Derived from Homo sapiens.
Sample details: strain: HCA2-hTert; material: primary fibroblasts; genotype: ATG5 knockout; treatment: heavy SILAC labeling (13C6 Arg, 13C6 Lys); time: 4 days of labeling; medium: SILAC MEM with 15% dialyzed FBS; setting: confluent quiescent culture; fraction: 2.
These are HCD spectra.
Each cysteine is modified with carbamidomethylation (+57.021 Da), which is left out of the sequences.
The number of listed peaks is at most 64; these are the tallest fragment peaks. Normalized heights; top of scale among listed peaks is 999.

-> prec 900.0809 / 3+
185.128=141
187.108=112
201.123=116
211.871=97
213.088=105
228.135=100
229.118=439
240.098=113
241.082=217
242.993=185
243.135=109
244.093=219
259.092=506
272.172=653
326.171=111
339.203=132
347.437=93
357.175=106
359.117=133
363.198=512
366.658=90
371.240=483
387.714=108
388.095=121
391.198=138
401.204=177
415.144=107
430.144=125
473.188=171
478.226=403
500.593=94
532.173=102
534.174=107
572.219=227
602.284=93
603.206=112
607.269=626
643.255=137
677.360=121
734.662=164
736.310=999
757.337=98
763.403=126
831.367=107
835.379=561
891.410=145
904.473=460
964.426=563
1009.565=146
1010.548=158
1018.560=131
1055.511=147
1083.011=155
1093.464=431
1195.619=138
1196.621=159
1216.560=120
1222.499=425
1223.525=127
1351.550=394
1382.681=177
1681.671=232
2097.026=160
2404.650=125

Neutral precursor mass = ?
The expression (m/z − 1.00728) × 3 evaluates to 2697.221 Da.

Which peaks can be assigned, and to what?
b2 (185.128), internal-IS (201.123), internal-NI (228.135), internal-LD (229.118), internal-EE-H2O (241.082), internal-NE (244.093), internal-EE (259.092), y3 (363.198), internal-LYN (391.198), b4 (401.204), internal-VEEN(deam) (473.188), y4 (478.226), y5 (607.269), y6 (736.310), y7 (835.379), b8 (904.473), y8 (964.426), y9 (1093.464), y10 (1222.499), y11 (1351.550), y14 (1681.671)

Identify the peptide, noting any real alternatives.
ALDTLYNIISNEEEEEVEEN(deam)STR
Est. probability: 99%

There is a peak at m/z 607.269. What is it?
What appears at m/z 607.269 is y5, namely the last 5 residues (ENSTR), charge 1+.

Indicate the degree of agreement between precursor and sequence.
m/z calculated: 900.0786. Resulting error: +2.5 ppm.

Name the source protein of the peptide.
General vesicular transport factor p115 (USO1, O60763), residues 82 to 104.